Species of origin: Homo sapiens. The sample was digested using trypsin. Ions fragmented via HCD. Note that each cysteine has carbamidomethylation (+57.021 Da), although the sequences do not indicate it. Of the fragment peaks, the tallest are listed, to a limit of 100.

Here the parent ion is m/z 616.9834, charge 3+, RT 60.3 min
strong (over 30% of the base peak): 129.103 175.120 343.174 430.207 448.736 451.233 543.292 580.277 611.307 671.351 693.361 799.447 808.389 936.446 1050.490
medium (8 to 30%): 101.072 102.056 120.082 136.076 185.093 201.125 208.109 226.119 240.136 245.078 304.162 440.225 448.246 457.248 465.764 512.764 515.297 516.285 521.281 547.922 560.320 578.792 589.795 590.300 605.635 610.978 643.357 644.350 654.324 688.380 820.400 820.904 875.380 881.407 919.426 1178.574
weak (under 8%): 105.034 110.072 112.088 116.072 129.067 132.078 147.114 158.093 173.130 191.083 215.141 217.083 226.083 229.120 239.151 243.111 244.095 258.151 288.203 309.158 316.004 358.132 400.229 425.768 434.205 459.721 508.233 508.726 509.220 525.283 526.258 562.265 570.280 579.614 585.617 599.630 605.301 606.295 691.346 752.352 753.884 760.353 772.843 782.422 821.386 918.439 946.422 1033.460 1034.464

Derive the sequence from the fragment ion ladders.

For precursor m/z 616.9834 and charge 3+: neutral mass 1847.928 Da.

The y-ion series, read from the C-terminus, with a start of 19.018 (water plus a proton):
y1 175.120: +156.102 = R
y2 304.162: +129.042 = E
y3 451.233: +147.071 = F
y4 580.277: +129.044 = E
y5 693.361: +113.084 = L/I
y6 808.389: +115.028 = D
y7 936.446: +128.057 = Q
y8 1050.490: +114.044 = N
Taking the last y ion from MH+ leaves 798.45 = a gap that this step does not resolve

Beginning at a proton (1.007), read the b ions from the N-terminus:
b? 343.174: +342.167 = a mass that would fit R + W
b? 430.207: +87.033 = S
b? 543.292: +113.085 = L/I
b? 671.351: +128.059 = Q
b? 799.447: +128.096 = K

From these steps alone: [gap 342.167]SLQKNQDLEFER. L is written for L/I.

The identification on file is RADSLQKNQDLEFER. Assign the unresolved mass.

Gap 342.167 -> RAD (342.165)
Calculated mass 1847.913 Da; observed 1847.928 Da.

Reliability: secure
Peak assignments:
y1+: 175.120
y2+: 304.162
y3+: 451.233
y3++: 226.119
y4+: 580.277
y5+: 693.361
y6+: 808.389
y7+: 936.446
y8+: 1050.490
y9++: 589.795
y12++: 753.884
b3+: 343.174
b4+: 430.207
b5+: 543.292
b6+: 671.351
b7+: 799.447
b7++: 400.229
b8++: 457.248
b9++: 521.281
b10++: 578.792
y1-NH3+: 158.093
y3-NH3+: 434.205
y4-H2O+: 562.265
y7-H2O+: 918.439
y7-NH3+: 919.426
y7-H2O++: 459.721
y8-NH3+: 1033.460
b5-H2O+: 525.283
b6-NH3+: 654.324
b7-NH3+: 782.422
b8-H2O++: 448.246
b8-NH3++: 448.736
b9-NH3++: 512.764
b10-NH3++: 570.280
b12-NH3++: 691.346
a5+: 515.297
a6+: 643.357
parent-H2O+++: 610.978
parent-NH3+++: 611.307
internal SL-CO: 173.130
internal SL: 201.125
internal DL: 229.120
internal NQ: 243.111
internal QD: 244.095
Imm-Q: 101.072
Imm-E: 102.056
Imm-R-NH3: 112.088
Imm-F: 120.082
y9++ isotope: 590.300
y8-NH3+ isotope: 1034.464